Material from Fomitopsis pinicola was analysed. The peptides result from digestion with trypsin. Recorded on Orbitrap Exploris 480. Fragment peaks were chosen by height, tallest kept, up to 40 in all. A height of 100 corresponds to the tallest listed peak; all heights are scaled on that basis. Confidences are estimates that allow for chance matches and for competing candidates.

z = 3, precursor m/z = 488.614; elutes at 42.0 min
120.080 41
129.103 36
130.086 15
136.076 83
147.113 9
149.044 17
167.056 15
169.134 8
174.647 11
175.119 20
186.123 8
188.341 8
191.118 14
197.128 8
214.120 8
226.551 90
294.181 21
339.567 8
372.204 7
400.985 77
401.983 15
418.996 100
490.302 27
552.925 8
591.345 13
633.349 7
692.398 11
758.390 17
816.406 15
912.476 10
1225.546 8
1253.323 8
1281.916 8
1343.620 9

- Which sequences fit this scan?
  IKNVPGYTTPVFK 99%

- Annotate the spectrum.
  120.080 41 imm(F)
129.103 36 y1-H2O
130.086 15 y1-NH3
136.076 83 imm(Y)
147.113 9 y1
149.044 17 none
167.056 15 none
169.134 8 none
174.647 11 none
175.119 20 none
186.123 8 none
188.341 8 none
191.118 14 none
197.128 8 y3²⁺
214.120 8 none
226.551 90 none
294.181 21 y2
339.567 8 none
372.204 7 none
400.985 77 none
401.983 15 none
418.996 100 none
490.302 27 y4
552.925 8 none
591.345 13 y5
633.349 7 none
692.398 11 y6
758.390 17 none
816.406 15 none
912.476 10 y8
1225.546 8 none
1253.323 8 none
1281.916 8 none
1343.620 9 none

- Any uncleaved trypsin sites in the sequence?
  1, located after K2.

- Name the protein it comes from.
  NAD-specific glutamate dehydrogenase (DAEQUDRAFT_669360, A0A165QKH6, Daedalea quercina), residues 22 to 34; number of other genes with the same peptide: 1.